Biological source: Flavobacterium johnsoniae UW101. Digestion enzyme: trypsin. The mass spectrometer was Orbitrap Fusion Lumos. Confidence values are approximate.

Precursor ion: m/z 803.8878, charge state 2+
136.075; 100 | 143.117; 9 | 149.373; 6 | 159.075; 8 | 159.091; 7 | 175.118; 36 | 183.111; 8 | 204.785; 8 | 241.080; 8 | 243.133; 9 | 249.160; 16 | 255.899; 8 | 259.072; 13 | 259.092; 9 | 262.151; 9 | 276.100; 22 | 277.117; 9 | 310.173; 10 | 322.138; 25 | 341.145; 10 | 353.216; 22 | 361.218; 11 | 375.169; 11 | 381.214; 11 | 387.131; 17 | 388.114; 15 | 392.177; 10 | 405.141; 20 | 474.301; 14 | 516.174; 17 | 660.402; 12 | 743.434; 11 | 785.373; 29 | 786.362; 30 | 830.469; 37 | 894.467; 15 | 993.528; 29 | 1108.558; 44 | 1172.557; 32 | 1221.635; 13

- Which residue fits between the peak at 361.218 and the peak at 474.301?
  The match is leucine or isoleucine (L/I): gap 113.083, residue mass 113.084.

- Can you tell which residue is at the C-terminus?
  R, that is, arginine.

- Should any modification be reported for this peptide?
  Yes, the following: oxidation on M8.

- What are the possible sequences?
  SAYIDYSM(ox)SVIVSR
Confidence in the match: 0.99

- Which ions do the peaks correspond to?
  - imm(Y), 136.075
- b2, 159.075
- y1, 175.118
- y2, 262.151
- b3, 322.138
- y3, 361.218
- YID internal, 392.177
- y4, 474.301
- y6, 660.402
- y7-CH4SO, 743.434
- y8-CH4SO, 830.469
- y8, 894.467
- y9-CH4SO, 993.528
- y10-CH4SO, 1108.558
- y10, 1172.557
- y11-CH4SO, 1221.635

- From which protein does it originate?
  DNA gyrase subunit A (gyrA, A5FGR8), residues 18 to 31.

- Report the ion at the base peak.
  m/z: 136.075 | Ion: imm(Y) | Description: the immonium ion of tyrosine

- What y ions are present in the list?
  y1, y2, y3, y4, y6, y8 and y10.